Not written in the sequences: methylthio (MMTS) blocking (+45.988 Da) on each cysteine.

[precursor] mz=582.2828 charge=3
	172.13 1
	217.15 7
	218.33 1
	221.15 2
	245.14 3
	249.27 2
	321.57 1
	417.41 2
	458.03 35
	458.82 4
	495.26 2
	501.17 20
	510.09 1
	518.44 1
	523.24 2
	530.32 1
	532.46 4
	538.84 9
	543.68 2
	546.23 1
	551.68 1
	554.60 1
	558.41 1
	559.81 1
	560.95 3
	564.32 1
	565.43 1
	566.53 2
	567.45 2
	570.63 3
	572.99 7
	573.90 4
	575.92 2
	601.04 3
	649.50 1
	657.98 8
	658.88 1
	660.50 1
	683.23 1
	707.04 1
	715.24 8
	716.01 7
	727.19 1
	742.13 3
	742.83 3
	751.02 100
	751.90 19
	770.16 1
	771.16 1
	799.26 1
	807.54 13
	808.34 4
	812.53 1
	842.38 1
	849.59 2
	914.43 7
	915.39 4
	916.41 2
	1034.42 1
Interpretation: MIADNHFAADEIKNR - 90%
Modified residues: none
Formula: C74H117N23O24S
Monoisotopic mass: 1743.8363 Da
Mass error: -5.5 ppm
Matched intensity: 53%
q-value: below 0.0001
Source protein: SH3 domain-containing protein (BEMITA_LOCUS3371, A0A9P0CBB6)
Location: 933-947
Protein's organism: Bemisia tabaci
Observed mass: 1743.827 Da
Peak assignments:
217.15  a2
245.14  b2
501.17  y13 3+
532.46  y9 2+
538.84  y14 3+
601.04  y10 2+
657.98  y11 2+
715.24  y12 2+
751.02  y13 2+
807.54  y14 2+

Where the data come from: Sample organism: Bemisia tabaci. Whole-body proteomes of nine laboratory-reared whitefly populations from two cryptic species (MEAM1 and MED) differing in their ability to transmit Tomato yellow leaf curl virus were compared. The aim was to find insect and bacterial symbiont proteins associated with efficient virus transmission, with three biological and three technical replicates per population. Conditions of this sample: material: whole adult insects; medium: cotton seedlings. Digest: trypsin. The peptides were measured on LTQ Orbitrap Velos. Fragment tolerance: 0.5 m/z.